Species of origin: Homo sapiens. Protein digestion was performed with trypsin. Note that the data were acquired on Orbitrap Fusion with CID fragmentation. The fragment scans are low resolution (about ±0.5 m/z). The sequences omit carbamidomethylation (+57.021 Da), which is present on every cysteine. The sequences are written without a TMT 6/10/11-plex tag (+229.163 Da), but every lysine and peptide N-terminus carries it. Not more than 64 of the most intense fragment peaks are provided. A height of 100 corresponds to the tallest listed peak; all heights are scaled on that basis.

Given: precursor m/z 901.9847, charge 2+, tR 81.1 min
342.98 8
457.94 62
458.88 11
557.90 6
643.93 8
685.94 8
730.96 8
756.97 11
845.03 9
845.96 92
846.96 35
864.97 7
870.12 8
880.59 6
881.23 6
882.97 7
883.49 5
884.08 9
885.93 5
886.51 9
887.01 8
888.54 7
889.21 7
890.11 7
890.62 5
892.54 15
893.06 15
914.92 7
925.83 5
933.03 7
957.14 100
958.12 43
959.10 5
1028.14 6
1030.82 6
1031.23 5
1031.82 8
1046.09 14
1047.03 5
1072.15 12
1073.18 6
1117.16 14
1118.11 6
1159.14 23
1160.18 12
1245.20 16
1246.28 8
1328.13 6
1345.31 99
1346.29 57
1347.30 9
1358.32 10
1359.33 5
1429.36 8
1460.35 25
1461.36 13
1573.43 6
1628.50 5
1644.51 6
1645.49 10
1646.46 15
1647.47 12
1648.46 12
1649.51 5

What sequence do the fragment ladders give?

The precursor ion (m/z 901.9847, charge 2+) has a neutral mass of 1801.955 Da.

y series | from C-terminus | start H2O + H+ (19.018):
y? 557.90: +538.88 = residues not identified by this step
y? 685.94: +128.04 = Q
y? 756.97: +71.03 = A
y? 870.12: +113.15 = L/I
y? 957.14: +87.02 = S
y? 1072.15: +115.01 = D
y? 1159.14: +86.99 = S
y? 1345.31: +186.17 = W
y? 1460.35: +115.04 = D
Beyond the last y ion, up to the whole peptide (MH+): 342.61 = L/I with the terminal +229.16

b ions in order from the N-terminus, measured from a proton (1.007):
b1 342.98: +341.97 = L/I with the terminal +229.16
b2 457.94: +114.96 = D
b3 643.93: +185.99 = W
b4 730.96: +87.03 = S
b5 845.96: +115.00 = D
b6 933.03: +87.07 = S
b7 1046.09: +113.06 = L/I
b8 1117.16: +71.07 = A
b9 1245.20: +128.04 = Q
b10 1358.32: +113.12 = L/I
b11 1429.36: +71.04 = A
b13 1628.50: +199.14 = a gap that may be A + Q (this step gives no order)
From the last b ion up to MH+ less water: 156.45 = R

Combined: LDWSDSLAQLA<199.14>R. These steps give only the mass of each gap. Read L as L or I.

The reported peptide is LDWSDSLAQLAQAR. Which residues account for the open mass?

- QA: calculated 199.096, observed 199.14
Calculated mass 1801.953 Da; observed 1801.955 Da.

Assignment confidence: firm
Peak annotations: b1+ (342.98), b2+ (457.94), b2+ iso1 (458.88), y5+ (557.90), b3+ (643.93), y6+ (685.94), b4+ (730.96), y7+ (756.97), b5+ (845.96), b5+ iso1 (846.96), y8+ (870.12), precursor-H2O++ (892.54), b6+ (933.03), y9+ (957.14), y9+ iso1 (958.12), b7-H2O+ (1028.14), b7+ (1046.09), b7+ iso1 (1047.03), y10+ (1072.15), y10+ iso1 (1073.18), b8+ (1117.16), b8+ iso1 (1118.11), y11+ (1159.14), y11+ iso1 (1160.18), b9+ (1245.20), b9+ iso1 (1246.28), y12+ (1345.31), y12+ iso1 (1346.29), b10+ (1358.32), b10+ iso1 (1359.33), b11+ (1429.36), y13+ (1460.35), y13+ iso1 (1461.36), b13+ (1628.50)